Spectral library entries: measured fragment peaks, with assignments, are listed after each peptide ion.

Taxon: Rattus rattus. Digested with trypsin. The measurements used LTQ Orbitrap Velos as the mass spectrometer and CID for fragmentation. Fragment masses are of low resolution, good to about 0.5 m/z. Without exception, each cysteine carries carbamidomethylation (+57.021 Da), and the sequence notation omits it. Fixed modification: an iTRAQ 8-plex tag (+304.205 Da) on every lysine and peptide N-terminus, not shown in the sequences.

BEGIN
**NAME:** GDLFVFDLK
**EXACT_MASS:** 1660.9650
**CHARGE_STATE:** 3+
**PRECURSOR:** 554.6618
m/z (Th)  intensity  Ion
201.16  4
219.23  5
263.16  11
282.89  5  y2²⁺
305.31  3
362.30  5  b1
369.22  5  b4²⁺
369.92  2
376.28  3
388.36  2
395.70  2
404.93  4  y4-H2O²⁺
413.95  18  y4²⁺
418.92  28  b5²⁺
445.44  2
450.43  4
451.41  100  y1
452.38  13  y1 iso1
453.42  2
455.39  2
463.23  5
463.92  2
477.32  3  b2
492.46  13  b6²⁺
509.29  3
510.31  2
519.16  2
527.34  2
564.44  30  y2
565.43  6  y2 iso1
590.37  13  b3
591.36  2  b3 iso1
604.14  2
605.60  2
606.65  16  b8²⁺
622.46  2
627.74  4
660.70  2
661.54  5  y3-H2O
678.74  3
679.60  50  y3
680.52  7  y3 iso1
698.36  2
720.69  5
721.69  9
722.72  20
723.48  2
736.79  5
737.51  42  b4
738.48  12  b4 iso1
790.52  3
808.57  4
826.58  22  y4
827.56  8  y4 iso1
835.74  3
836.58  52  b5
837.54  18  b5 iso1
838.56  2
925.62  2  y5
983.59  2  b6
1098.61  24  b7
1099.62  11  b7 iso1
1100.61  2
1228.74  2
END
Match probability: 0.99

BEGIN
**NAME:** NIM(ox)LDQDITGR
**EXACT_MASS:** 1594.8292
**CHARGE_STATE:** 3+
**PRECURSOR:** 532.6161
m/z (Th)  intensity  Ion
229.28  8
232.24  20  y2
244.19  7
261.27  5
305.42  6
331.63  6
333.33  70  y3
334.32  10
336.51  8
340.45  60  b3²⁺
345.46  6  y6²⁺
357.27  6
376.29  10
396.95  14  b4²⁺
402.96  13  y7²⁺
418.43  7
419.39  100  b1
420.36  18  b1 iso1
422.43  8
446.30  57  y4
447.37  9  y4 iso1
450.58  8
454.45  33  b5²⁺
459.56  22  y8²⁺
462.95  5
489.30  8
504.37  42  a2
505.47  17
561.34  65  y5
562.36  14  y5 iso1
566.74  5
567.36  6
575.99  42  b7²⁺
580.57  6  y10-H2O²⁺
589.54  22  y10²⁺
603.37  8
618.57  11
619.35  8
632.55  31  b8²⁺
646.58  5
662.43  6  b3-NH3
672.42  11  y6-NH3
673.75  10
674.53  7
679.47  84  b3
680.47  21  b3 iso1
683.13  47  b9²⁺
689.44  59  y6
690.44  19  y6 iso1
732.44  6
786.47  7  y7-H2O
787.48  9  y7-NH3
792.58  24  b4
793.56  7  b4 iso1
804.48  48  y7
805.49  18  y7 iso1
899.60  7  y8-H2O
900.56  7  y8-NH3
907.60  13  b5
908.59  5  b5 iso1
917.56  35  y8
918.57  15  y8 iso1
1150.63  14  b7
1151.61  6  b7 iso1
END
Match probability: 0.99

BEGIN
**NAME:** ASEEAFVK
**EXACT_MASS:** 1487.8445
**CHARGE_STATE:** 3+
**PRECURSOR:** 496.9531
m/z (Th)  intensity  Ion
175.12  1
201.18  2
203.23  1
219.21  4
221.23  1
247.24  2
275.86  9  y2²⁺
305.31  2
339.92  4
349.39  9  y3²⁺
361.32  4  b4²⁺
376.37  5  b1
384.95  2
388.28  2
396.91  23  b5²⁺
418.51  1
434.34  2  y1-NH3
450.66  8
451.41  100  y1
452.39  14  y1 iso1
456.32  2
456.93  1
461.38  1
463.36  1
470.25  20  b6²⁺
470.87  5
519.91  40  b7²⁺
520.76  2
527.44  1
532.37  1
547.35  1
549.46  3
550.41  45  y2
551.37  7  y2 iso1
564.28  2
565.33  2
592.06  6
593.06  7
633.75  2
635.06  7
636.07  7
657.06  1
661.64  1
662.68  1
663.62  2
664.40  1
671.10  1
672.06  1
697.54  11  y3
698.46  2  y3 iso1
709.83  1
710.74  3
721.43  9  b4
722.44  2  b4 iso1
768.47  1
774.50  1
791.45  2
792.48  41  b5
793.48  10  b5 iso1
809.50  2
938.53  1
939.53  29  b6
940.53  10  b6 iso1
941.60  1
END
Match probability: 0.99

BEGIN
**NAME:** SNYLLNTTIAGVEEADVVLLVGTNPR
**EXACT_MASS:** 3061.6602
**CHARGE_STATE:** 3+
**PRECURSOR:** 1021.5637
m/z (Th)  intensity  Ion
386.25  9  y3
445.25  7
452.37  10
487.36  19  y4
526.26  61
527.26  11
544.30  57  y5
545.34  7  y5 iso1
625.42  35  y6-H2O
626.49  9  y6-H2O iso1
643.41  33  y6
644.38  6  y6 iso1
654.37  7
669.37  8  b3
672.47  7
694.51  8
727.60  8
738.49  31  y7-H2O
756.48  27  y7
757.60  9  y7 iso1
776.97  8
782.49  12  b4
851.63  28  y8-H2O
852.77  8  y8-H2O iso1
869.66  18  y8
870.59  10  y8 iso1
874.70  13
894.55  8
895.67  23  b5
941.19  8  b15²⁺
950.68  15  y9-H2O
959.68  7
968.76  13  y9 or y19-NH3²⁺
983.42  6
989.16  7
1048.04  27  b17²⁺
1048.71  22
1049.68  9
1096.94  8
1097.88  75  b18²⁺
1098.65  6
1110.79  8  b7
1154.38  68  b19²⁺
1164.74  14  y11-H2O
1165.78  7
1201.86  6  b20-H2O²⁺
1210.68  40  b20²⁺
1211.31  41
1235.76  8  y12-H2O
1260.57  100  b21²⁺
1289.06  16  b22²⁺
1324.79  48  b9
1325.78  29  b9 iso1
1339.19  15  b23²⁺
1339.92  26
1364.95  9
1378.93  6  b10-NH3
1387.57  17  b24-H2O²⁺
1395.85  24  b10
1396.71  18  b10 iso1
1452.80  11  b11
1551.80  33  b12
1552.83  11  b12 iso1
1680.95  11  b13
END
Match probability: 0.99

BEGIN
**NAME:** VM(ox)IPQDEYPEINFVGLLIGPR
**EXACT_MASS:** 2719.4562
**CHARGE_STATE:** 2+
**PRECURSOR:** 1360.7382
m/z (Th)  intensity  Ion
404.34  20  b1
487.31  29
488.37  5
551.32  26  b2
552.30  4  b2 iso1
572.46  7
600.47  22
601.41  6
636.44  11  a3
637.39  3
664.47  23  b3
665.40  4  b3 iso1
668.53  3  y6
725.56  7  y7
824.72  3  y8
825.72  4
889.57  3  b5
940.72  11
941.68  4
971.77  10  y9 or y17-H2O²⁺
1004.66  19  b6
1005.71  7  b6 iso1
1069.49  9
1085.69  13  y10
1086.67  7  y10 iso1
1133.62  10  b7
1134.76  4  b7 iso1
1198.71  13  y11
1199.83  8  y11 iso1
1232.71  11
1233.81  4
1268.75  4  a8
1296.65  17  b8
1297.72  9  b8 iso1
1299.01  5
1307.72  12
1308.36  5
1319.60  3
1320.34  6
1327.86  3  y12
1329.00  100
1329.76  33
1424.84  64  y13
1425.82  42  y13 iso1
1426.94  11
1522.62  5
1523.79  3
1571.91  5
1587.88  27  y14
1588.89  20  y14 iso1
1589.90  7
1635.81  8  b11
1636.85  5  b11 iso1
1683.97  4
1698.90  10  y15-H2O
1699.96  9
1716.98  58  y15
1717.94  50  y15 iso1
1718.97  18
1749.95  3  b12
1831.99  7  y16
1832.96  8  y16 iso1
1833.95  4
1995.67  4
END
Match probability: 0.99

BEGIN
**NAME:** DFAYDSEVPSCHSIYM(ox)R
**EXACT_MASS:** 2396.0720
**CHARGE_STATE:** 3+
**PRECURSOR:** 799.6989
m/z (Th)  intensity  Ion
420.33  26  b1
421.29  12
483.93  9
485.19  10  y3
508.21  6
534.41  8
542.74  6
551.94  47
567.28  14  b2
574.92  10  y9-H2O²⁺
583.95  67  y9²⁺
584.84  7
598.35  7  y4
601.55  17
621.41  21
622.37  6
633.57  36  y10²⁺
638.39  46  b3
639.42  10  b3 iso1
685.43  23  y5
686.40  8  y5 iso1
709.59  7
736.47  9
741.63  20  y12²⁺
758.47  18
767.43  9
772.84  11
773.60  8
822.54  17  y6
830.38  9
857.30  8  b12²⁺
900.76  10  b13²⁺
915.68  6
916.52  67  b5
917.55  25  b5 iso1
918.58  10
948.25  7
957.63  9
982.53  11  y7
985.46  15  b6-H2O
990.18  11
1003.55  10  b6
1005.56  9
1046.22  15
1047.32  18
1069.50  11  y8
1089.75  7
1102.56  63
1103.54  32
1104.51  11
1114.54  13  b7-H2O
1131.61  7
1132.55  96  b7
1133.54  44  b7 iso1
1134.52  8
1148.49  7  y9-H2O
1166.53  100  y9
1167.52  54  y9 iso1
1168.54  12
1231.58  74  b8
1232.57  34  b8 iso1
1233.59  6
1265.58  6  y10
1294.61  6
END
Match probability: 0.99